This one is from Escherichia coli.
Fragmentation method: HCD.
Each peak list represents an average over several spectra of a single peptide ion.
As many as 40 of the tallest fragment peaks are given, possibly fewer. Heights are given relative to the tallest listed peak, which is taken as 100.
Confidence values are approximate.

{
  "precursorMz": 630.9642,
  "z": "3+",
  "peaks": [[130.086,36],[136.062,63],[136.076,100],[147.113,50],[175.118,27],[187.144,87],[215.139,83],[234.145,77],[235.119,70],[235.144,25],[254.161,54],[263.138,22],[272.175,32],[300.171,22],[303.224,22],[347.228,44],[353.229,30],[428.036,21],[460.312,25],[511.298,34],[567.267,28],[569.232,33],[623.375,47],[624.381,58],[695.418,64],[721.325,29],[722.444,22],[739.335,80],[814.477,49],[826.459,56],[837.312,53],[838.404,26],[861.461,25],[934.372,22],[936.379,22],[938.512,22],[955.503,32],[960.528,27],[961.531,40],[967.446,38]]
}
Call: RPVSS(+79.97)DDVEMAINHIK
Assignment confidence: about even, 50%
Lower-ranked matches: RPVS(+79.97)SDDVEMAINHIK - about even, 50%
These differ only in where the modification sits.
Organism: Escherichia coli
Peak labels, taking the likeliest candidate: 147.113 -> y1; 511.298 -> y4; 624.381 -> y5; 695.418 -> y6; 826.459 -> y7; 955.503 -> y8; 254.161 -> b2; 353.229 -> b3; 837.312 -> b7; 936.379 -> b8; 130.086 -> y1-NH3; 739.335 -> b7-H3PO4; 838.404 -> b8-H3PO4; 967.446 -> b9-H3PO4